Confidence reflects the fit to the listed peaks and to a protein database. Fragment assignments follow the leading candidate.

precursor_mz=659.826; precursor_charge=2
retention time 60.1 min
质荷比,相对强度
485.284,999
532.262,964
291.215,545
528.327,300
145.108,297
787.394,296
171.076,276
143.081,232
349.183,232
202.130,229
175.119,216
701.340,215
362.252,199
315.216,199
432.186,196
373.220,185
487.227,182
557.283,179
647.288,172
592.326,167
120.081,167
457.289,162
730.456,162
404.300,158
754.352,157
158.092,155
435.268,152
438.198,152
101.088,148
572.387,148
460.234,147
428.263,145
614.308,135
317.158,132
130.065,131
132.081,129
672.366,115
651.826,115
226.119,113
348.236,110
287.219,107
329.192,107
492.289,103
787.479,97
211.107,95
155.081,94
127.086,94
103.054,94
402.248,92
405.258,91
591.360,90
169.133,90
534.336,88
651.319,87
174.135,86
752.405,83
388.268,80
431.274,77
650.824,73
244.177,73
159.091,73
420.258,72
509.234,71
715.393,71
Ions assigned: [(175.119, "y1 +R"), (532.262, "y4 +WNG"), (647.288, "y5 +D"), (244.177, "b1 +(itraq4)-V"), (373.220, "b2 +E"), (672.366, "b4 +LE(cam)"), (787.394, "b5 +D"), (158.092, "y1-NH3"), (650.824, "p-H2O(2+)"), (651.319, "p-NH3(2+)"), (159.091, "imm(W)"), (145.108, "tag ion"), (651.826, "p-NH3(2+) M+1")]
Proposed peptides:
- (itraq4)-VELE(cam)DWNGR [tentative]

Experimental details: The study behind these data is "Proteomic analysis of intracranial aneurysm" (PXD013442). This one is from Homo sapiens. Experimental condition: material: brain vessel tissue; groups in itraq mix: control and three intracranial aneurysm subgroups (pooled). Digestion of the proteins employed trypsin. Instrument = LTQ Orbitrap; fragmentation = HCD.